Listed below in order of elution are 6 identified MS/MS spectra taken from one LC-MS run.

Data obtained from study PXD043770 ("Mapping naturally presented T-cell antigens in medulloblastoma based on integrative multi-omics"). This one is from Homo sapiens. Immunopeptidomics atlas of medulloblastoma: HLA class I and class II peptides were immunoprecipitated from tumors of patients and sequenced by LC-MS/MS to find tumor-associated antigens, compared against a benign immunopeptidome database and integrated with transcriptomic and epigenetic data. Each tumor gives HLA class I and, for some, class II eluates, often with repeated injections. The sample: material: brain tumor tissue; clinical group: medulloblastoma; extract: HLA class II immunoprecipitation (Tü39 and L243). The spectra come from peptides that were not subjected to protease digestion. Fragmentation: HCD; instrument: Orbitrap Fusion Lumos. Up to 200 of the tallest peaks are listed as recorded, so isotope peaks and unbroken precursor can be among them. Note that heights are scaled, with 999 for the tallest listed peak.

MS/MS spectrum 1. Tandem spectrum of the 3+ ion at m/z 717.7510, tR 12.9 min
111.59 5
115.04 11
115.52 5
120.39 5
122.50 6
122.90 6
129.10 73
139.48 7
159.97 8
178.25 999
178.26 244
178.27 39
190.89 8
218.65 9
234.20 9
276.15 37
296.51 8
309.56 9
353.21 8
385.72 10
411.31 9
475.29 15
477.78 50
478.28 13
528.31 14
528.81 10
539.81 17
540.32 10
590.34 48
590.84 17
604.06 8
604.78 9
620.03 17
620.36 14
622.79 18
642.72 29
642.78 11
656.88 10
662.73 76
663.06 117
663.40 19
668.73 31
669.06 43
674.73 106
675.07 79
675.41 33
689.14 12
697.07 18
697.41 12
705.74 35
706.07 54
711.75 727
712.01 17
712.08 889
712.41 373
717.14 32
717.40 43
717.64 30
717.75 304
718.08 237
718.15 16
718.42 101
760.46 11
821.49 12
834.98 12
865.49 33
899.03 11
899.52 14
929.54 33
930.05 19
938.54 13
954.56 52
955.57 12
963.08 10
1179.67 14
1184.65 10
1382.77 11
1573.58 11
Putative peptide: EPKKEVKKETPPKEVKKE
Confidence: high
Stretches of unproven order: E5-K7, K13-K16, K17-E18
Peaks accounted for:
276.15  y2
760.46  y6
954.56  y8
477.78  y8 2+
528.31  y9 2+
1184.65  y10
656.88  y11 2+
834.98  y14 2+
899.03  y15 2+
963.08  y16 2+
674.73  y17 3+
938.54  b16 2+
821.49  b7-H2O
475.29  b8-H2O 2+
539.81  b9-H2O 2+
1179.67  b10-H2O
590.34  b10-H2O 2+
865.49  b15-H2O 2+
929.54  b16-H2O 2+
711.75  parent-H2O 3+
717.75  parent 3+
478.28  y8 2+ 13C
528.81  y9 2+ 13C
540.32  b9-H2O 2+ 13C
590.84  b10-H2O 2+ 13C
675.07  y17 3+ 13C
675.41  y17 3+ 13C2
712.08  parent-H2O 3+ 13C
712.41  parent-H2O 3+ 13C2
718.08  parent 3+ 13C
718.42  parent 3+ 13C2
899.52  y15 2+ 13C
930.05  b16-H2O 2+ 13C
955.57  y8 13C

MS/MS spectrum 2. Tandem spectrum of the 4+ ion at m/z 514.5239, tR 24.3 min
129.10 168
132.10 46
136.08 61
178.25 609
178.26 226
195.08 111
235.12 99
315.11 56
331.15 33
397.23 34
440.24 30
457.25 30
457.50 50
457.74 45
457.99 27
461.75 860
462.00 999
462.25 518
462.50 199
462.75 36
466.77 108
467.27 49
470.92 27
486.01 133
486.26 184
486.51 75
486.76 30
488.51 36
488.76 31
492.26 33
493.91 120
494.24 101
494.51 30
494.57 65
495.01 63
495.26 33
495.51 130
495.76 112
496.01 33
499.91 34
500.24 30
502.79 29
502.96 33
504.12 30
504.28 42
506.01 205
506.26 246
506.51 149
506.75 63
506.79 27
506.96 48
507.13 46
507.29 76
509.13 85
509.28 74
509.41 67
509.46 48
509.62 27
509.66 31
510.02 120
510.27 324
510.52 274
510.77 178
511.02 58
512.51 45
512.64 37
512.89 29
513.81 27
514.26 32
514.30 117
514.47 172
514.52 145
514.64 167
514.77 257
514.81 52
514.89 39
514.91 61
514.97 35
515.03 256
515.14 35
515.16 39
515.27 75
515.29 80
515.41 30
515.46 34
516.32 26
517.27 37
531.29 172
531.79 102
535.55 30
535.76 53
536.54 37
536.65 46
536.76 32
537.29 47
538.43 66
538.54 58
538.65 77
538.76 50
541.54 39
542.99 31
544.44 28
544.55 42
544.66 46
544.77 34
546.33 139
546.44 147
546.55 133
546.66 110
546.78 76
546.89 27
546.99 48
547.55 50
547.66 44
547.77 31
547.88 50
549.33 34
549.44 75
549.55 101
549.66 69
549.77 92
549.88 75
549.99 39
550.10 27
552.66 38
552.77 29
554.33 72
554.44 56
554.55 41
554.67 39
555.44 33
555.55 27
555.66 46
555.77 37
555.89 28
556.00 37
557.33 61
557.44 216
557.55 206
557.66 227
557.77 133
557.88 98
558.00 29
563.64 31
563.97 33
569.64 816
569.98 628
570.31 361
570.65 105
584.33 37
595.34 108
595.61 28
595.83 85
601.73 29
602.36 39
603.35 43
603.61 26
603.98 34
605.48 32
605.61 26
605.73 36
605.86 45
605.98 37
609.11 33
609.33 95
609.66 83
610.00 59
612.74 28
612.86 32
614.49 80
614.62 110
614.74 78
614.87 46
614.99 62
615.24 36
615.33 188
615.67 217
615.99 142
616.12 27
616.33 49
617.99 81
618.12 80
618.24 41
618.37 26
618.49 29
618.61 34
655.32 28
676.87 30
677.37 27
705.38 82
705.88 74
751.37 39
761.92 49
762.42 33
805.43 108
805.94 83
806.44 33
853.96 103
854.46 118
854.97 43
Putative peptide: NPHPSLGYKEIRKGESRS
Confidence: high
Stretches of unproven order: H3-P4, I11-S18
Peaks accounted for:
466.77  y8 2+
531.29  y9 2+
595.34  y10 2+
397.23  y10 3+
676.87  y11 2+
705.38  y12 2+
761.92  y13 2+
805.43  y14 2+
537.29  y14 3+
615.33  y16 3+
461.75  y16 4+
486.01  y17 4+
195.08  b2-NH3
331.15  b3-H2O
510.02  parent-H2O 4+
510.27  parent-NH3 4+
514.52  parent 4+
136.08  immonium Y
462.00  y16 4+ 13C
462.25  y16 4+ 13C2
462.50  y16 4+ 13C3
467.27  y8 2+ 13C
486.26  y17 4+ 13C
486.51  y17 4+ 13C2
486.76  y17 4+ 13C3
510.52  parent-NH3 4+ 13C
510.77  parent-NH3 4+ 13C2
511.02  parent-NH3 4+ 13C3
531.79  y9 2+ 13C
595.83  y10 2+ 13C
615.67  y16 3+ 13C
615.99  y16 3+ 13C2
616.33  y16 3+ 13C3
677.37  y11 2+ 13C
705.88  y12 2+ 13C
762.42  y13 2+ 13C
805.94  y14 2+ 13C
806.44  y14 2+ 13C2

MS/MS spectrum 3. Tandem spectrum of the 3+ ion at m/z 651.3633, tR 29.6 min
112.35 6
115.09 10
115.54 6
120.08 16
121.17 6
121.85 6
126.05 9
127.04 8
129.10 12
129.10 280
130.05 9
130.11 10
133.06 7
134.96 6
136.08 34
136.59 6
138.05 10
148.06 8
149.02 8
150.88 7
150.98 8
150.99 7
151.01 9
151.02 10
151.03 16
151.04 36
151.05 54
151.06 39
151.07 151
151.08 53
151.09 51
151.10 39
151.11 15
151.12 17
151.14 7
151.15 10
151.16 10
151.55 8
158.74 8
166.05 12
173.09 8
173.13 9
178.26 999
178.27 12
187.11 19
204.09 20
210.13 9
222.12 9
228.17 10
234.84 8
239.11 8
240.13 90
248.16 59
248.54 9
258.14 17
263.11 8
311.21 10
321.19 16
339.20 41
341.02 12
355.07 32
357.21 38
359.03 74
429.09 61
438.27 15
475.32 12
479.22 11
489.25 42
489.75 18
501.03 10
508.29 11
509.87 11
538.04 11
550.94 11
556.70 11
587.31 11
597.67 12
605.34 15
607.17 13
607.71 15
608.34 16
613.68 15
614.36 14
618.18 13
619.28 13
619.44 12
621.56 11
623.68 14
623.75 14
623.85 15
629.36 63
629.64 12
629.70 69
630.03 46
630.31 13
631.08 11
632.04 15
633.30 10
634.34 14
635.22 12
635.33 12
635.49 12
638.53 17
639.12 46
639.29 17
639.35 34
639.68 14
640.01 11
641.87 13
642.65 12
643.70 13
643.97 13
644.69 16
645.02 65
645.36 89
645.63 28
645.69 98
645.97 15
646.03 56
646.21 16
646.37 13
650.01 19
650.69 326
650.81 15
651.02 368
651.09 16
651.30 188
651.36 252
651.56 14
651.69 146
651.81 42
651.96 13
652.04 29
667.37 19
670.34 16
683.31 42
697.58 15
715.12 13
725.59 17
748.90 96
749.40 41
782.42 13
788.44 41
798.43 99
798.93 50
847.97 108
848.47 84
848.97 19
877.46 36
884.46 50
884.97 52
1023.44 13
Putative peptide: EKVVYTVKQSAEDVKKT
Confidence: high
Stretches of unproven order: E1-K2, T6-Q9, S10-D13, V14-K15, K16-T17
Peaks accounted for:
248.16  y2
475.32  y4
877.46  y8
667.37  y12 2+
748.90  y13 2+
798.43  y14 2+
847.97  y15 2+
258.14  b2
357.21  b3
240.13  b2-H2O
339.20  b3-H2O
438.27  b4-H2O
608.34  b11-H2O 2+
645.36  parent-H2O 3+
651.36  parent 3+
136.08  immonium Y
645.69  parent-H2O 3+ 13C
646.03  parent-H2O 3+ 13C2
651.69  parent 3+ 13C
749.40  y13 2+ 13C
798.93  y14 2+ 13C
848.47  y15 2+ 13C
848.97  y15 2+ 13C2

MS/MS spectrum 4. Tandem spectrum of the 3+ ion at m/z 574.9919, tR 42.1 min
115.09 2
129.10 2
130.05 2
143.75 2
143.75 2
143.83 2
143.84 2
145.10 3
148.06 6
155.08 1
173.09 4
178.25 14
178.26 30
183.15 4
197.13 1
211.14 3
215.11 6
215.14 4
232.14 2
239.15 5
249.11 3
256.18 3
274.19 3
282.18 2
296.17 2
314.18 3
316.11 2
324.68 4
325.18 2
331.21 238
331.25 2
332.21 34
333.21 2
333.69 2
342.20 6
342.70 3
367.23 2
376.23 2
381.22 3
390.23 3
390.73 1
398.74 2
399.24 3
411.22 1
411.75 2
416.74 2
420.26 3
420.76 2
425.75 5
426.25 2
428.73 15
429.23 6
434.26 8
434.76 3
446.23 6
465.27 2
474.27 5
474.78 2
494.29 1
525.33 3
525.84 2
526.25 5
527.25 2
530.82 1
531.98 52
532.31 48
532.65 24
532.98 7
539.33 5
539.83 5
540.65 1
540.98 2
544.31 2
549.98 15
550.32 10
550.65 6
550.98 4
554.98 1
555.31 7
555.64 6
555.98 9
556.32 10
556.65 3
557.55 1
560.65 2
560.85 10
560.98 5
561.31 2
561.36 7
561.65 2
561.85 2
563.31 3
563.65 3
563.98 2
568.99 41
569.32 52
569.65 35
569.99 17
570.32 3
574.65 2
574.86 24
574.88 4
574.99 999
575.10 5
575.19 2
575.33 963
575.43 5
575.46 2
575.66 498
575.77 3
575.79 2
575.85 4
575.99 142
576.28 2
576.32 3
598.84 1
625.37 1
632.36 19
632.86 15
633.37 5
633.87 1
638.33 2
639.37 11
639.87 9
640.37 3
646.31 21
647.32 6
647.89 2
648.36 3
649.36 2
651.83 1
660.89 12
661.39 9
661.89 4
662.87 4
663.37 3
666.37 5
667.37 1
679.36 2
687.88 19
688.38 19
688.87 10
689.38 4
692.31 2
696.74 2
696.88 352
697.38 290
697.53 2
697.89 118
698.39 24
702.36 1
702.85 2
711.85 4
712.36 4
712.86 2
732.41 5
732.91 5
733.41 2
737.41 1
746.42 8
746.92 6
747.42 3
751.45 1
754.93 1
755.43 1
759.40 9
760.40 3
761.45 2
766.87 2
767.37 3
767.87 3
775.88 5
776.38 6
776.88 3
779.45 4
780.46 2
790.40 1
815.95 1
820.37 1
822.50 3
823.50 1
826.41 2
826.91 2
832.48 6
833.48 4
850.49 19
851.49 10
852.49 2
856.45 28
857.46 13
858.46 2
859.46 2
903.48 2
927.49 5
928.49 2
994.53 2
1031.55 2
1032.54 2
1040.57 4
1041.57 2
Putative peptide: ELRQRLAPLAEDVRG
Confidence: very high
Stretches of unproven order: L2-R3, A10-E11, R14-G15
Peaks accounted for:
232.14  y2
331.21  y3
446.23  y4
646.31  y6
759.40  y7
856.45  y8
428.73  y8 2+
927.49  y9
1040.57  y10
598.84  y11 2+
662.87  y12 2+
531.98  y14 3+
399.24  b3
342.20  b5 2+
398.74  b6 2+
434.26  b7 2+
539.33  b9 2+
639.37  b11 2+
696.88  b12 2+
746.42  b13 2+
215.11  y2-NH3
314.18  y3-NH3
732.41  y13-NH3 2+
381.22  b3-H2O
666.37  b5-NH3
333.69  b5-NH3 2+
779.45  b6-NH3
390.23  b6-NH3 2+
850.49  b7-NH3
425.75  b7-NH3 2+
474.27  b8-NH3 2+
530.82  b9-NH3 2+
687.88  b12-H2O 2+
737.41  b13-H2O 2+
815.95  b14-NH3 2+
215.14  a2
568.99  parent-H2O 3+
574.99  parent 3+
183.15  internal-PL-CO
211.14  internal-PL
256.18  internal-VR
282.18  internal-LAP
316.11  internal-AED
411.22  internal-PLAE
526.25  internal-PLAED
332.21  y3 13C
333.21  y3 13C2
342.70  b5 2+ 13C
390.73  b6-NH3 2+ 13C
426.25  b7-NH3 2+ 13C
429.23  y8 2+ 13C
434.76  b7 2+ 13C
474.78  b8-NH3 2+ 13C
527.25  internal-PLAED 13C
532.31  y14 3+ 13C
532.65  y14 3+ 13C2
532.98  y14 3+ 13C3
539.83  b9 2+ 13C
569.32  parent-H2O 3+ 13C
569.65  parent-H2O 3+ 13C2
569.99  parent-H2O 3+ 13C3
575.33  parent 3+ 13C
575.66  parent 3+ 13C2
639.87  b11 2+ 13C
640.37  b11 2+ 13C2
647.32  y6 13C
663.37  y12 2+ 13C
667.37  b5-NH3 13C
688.38  b12-H2O 2+ 13C
688.87  b12-H2O 2+ 13C2
689.38  b12-H2O 2+ 13C3
697.38  b12 2+ 13C
697.89  b12 2+ 13C2
698.39  b12 2+ 13C3
732.91  y13-NH3 2+ 13C
733.41  y13-NH3 2+ 13C2
746.92  b13 2+ 13C
747.42  b13 2+ 13C2
760.40  y7 13C
780.46  b6-NH3 13C
851.49  b7-NH3 13C
852.49  b7-NH3 13C2
857.46  y8 13C
858.46  y8 13C2
859.46  y8 13C3
928.49  y9 13C
1041.57  y10 13C

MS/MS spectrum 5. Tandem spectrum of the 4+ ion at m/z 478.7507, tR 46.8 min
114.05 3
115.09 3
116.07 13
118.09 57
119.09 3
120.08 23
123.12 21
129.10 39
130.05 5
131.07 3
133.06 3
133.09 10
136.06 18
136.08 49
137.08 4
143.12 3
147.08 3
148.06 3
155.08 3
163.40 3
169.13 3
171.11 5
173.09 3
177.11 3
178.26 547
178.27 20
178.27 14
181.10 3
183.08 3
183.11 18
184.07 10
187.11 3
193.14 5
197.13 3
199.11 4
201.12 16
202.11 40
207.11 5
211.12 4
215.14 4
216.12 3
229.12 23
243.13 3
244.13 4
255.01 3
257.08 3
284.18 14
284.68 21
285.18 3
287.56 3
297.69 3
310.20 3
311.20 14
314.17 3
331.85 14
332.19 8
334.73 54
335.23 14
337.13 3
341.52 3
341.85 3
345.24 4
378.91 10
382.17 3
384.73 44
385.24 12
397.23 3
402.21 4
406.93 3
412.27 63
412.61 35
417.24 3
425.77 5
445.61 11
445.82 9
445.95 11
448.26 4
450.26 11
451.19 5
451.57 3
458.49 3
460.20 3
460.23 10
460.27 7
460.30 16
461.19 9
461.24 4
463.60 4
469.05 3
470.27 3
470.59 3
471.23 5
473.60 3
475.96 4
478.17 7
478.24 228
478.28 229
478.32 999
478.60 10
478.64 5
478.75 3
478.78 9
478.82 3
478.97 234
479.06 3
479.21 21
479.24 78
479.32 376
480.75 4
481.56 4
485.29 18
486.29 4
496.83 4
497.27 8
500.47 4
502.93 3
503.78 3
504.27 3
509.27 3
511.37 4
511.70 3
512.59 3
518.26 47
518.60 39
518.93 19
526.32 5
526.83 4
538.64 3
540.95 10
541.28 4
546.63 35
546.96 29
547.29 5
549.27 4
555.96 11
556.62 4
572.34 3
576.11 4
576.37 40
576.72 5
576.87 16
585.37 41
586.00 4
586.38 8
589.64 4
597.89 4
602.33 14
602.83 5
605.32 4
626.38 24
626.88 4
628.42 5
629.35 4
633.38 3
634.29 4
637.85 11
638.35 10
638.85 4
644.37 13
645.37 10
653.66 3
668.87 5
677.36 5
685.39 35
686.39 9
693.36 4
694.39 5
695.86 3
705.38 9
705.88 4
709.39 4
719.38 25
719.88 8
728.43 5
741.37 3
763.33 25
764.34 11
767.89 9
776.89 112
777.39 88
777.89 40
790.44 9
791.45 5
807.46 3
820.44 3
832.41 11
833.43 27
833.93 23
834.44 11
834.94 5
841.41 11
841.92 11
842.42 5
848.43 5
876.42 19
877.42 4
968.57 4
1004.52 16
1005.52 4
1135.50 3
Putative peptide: AQRDYELKKAAYDIEV
Confidence: very high
Stretches of unproven order: A1-D4, K9-A10
Peaks accounted for:
118.09  y1
471.23  b4
634.29  b5
763.33  b6
382.17  b6 2+
876.42  b7
1004.52  b8
602.33  b10 2+
637.85  b11 2+
719.38  b12 2+
776.89  b13 2+
518.26  b13 3+
833.43  b14 2+
555.96  b14 3+
229.12  y2-H2O
848.43  y14-NH3 2+
183.08  b2-NH3
767.89  b13-H2O 2+
136.08  immonium Y
119.09  y1 13C
137.08  immonium Y 13C
518.60  b13 3+ 13C
518.93  b13 3+ 13C2
602.83  b10 2+ 13C
638.35  b11 2+ 13C
638.85  b11 2+ 13C2
719.88  b12 2+ 13C
764.34  b6 13C
777.39  b13 2+ 13C
777.89  b13 2+ 13C2
833.93  b14 2+ 13C
834.44  b14 2+ 13C2
834.94  b14 2+ 13C3
877.42  b7 13C
1005.52  b8 13C

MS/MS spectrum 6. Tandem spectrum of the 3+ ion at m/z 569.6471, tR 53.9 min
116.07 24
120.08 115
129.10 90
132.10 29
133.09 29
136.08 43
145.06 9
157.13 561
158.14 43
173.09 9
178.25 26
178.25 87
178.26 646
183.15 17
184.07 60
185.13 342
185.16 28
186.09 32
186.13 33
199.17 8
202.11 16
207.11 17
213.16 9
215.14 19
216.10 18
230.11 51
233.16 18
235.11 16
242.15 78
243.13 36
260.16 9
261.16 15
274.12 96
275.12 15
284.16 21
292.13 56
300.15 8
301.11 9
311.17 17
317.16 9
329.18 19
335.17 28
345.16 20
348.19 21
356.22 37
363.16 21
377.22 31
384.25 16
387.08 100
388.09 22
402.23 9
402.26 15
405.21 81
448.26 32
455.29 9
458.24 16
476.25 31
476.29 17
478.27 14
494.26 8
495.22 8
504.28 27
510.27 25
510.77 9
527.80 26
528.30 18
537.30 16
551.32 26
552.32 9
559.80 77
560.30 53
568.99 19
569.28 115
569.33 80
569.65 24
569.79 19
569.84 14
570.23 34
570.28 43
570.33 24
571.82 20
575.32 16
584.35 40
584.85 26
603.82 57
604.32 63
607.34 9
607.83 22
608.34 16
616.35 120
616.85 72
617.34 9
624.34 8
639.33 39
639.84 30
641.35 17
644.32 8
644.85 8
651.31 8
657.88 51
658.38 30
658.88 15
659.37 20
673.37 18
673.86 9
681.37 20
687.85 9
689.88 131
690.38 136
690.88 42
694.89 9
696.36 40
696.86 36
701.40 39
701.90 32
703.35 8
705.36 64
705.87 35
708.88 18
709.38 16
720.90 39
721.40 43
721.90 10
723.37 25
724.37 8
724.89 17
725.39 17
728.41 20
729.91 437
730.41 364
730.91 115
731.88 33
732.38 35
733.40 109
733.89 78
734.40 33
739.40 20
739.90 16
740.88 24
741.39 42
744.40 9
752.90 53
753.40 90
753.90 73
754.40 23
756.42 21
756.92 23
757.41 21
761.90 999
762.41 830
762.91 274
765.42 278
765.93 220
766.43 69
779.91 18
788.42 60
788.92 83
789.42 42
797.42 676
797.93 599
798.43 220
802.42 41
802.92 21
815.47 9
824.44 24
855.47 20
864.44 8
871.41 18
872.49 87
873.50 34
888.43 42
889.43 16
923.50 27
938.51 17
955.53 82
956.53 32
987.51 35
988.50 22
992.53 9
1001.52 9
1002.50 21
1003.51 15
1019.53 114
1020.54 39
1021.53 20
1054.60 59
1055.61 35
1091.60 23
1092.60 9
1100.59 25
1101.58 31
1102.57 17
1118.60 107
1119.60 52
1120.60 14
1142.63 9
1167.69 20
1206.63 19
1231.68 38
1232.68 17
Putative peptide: LAGSFLVM[Oxidation]GRKVDGQL
Confidence: very high
Stretches of unproven order: K11-G14
Peaks accounted for:
132.10  y1
260.16  y2
659.37  y6
815.47  y7
872.49  y8
1019.53  y9
510.27  y9 2+
1118.60  y10
559.80  y10 2+
1231.68  y11
616.35  y11 2+
689.88  y12 2+
733.40  y13 2+
761.90  y14 2+
797.42  y15 2+
185.13  b2
242.15  b3
329.18  b4
476.25  b5
788.42  b15 2+
243.13  y2-NH3
300.15  y3-NH3
855.47  y8-NH3
955.53  y9-CH4SO
1001.52  y9-H2O
1002.50  y9-NH3
478.27  y9-CH4SO 2+
1054.60  y10-CH4SO
1100.59  y10-H2O
1101.58  y10-NH3
527.80  y10-CH4SO 2+
1167.69  y11-CH4SO
584.35  y11-CH4SO 2+
607.34  y11-H2O 2+
607.83  y11-NH3 2+
657.88  y12-CH4SO 2+
681.37  y12-NH3 2+
701.40  y13-CH4SO 2+
729.91  y14-CH4SO 2+
752.90  y14-H2O 2+
753.40  y14-NH3 2+
765.42  y15-CH4SO 2+
788.92  y15-NH3 2+
311.17  b4-H2O
458.24  b5-H2O
779.91  b15-NH3 2+
157.13  a2
448.26  a5
569.65  parent 3+
145.06  internal-GS
185.16  internal-LV-CO
186.09  internal-GQ
207.11  internal-SF-CO
213.16  internal-LV
216.10  internal-AGS
233.16  internal-FL-CO
235.11  internal-SF
261.16  internal-FL
274.12  internal-GSF-H2O
292.13  internal-GSF
301.11  internal-DGQ
348.19  internal-SFL
363.16  internal-AGSF
405.21  internal-GSFL
120.08  immonium F
158.14  a2 13C
186.13  b2 13C
275.12  internal-GSF-H2O 13C
510.77  y9 2+ 13C
528.30  y10-CH4SO 2+ 13C
560.30  y10 2+ 13C
584.85  y11-CH4SO 2+ 13C
608.34  y11-NH3 2+ 13C
616.85  y11 2+ 13C
658.38  y12-CH4SO 2+ 13C
658.88  y12-CH4SO 2+ 13C2
690.38  y12 2+ 13C
690.88  y12 2+ 13C2
701.90  y13-CH4SO 2+ 13C
730.41  y14-CH4SO 2+ 13C
730.91  y14-CH4SO 2+ 13C2
733.89  y13 2+ 13C
734.40  y13 2+ 13C2
753.90  y14-NH3 2+ 13C
754.40  y14-NH3 2+ 13C2
762.41  y14 2+ 13C
762.91  y14 2+ 13C2
765.93  y15-CH4SO 2+ 13C
766.43  y15-CH4SO 2+ 13C2
789.42  y15-NH3 2+ 13C
797.93  y15 2+ 13C
798.43  y15 2+ 13C2
873.50  y8 13C
956.53  y9-CH4SO 13C
1003.51  y9-NH3 13C
1020.54  y9 13C
1055.61  y10-CH4SO 13C
1102.57  y10-NH3 13C
1119.60  y10 13C
1120.60  y10 13C2
1232.68  y11 13C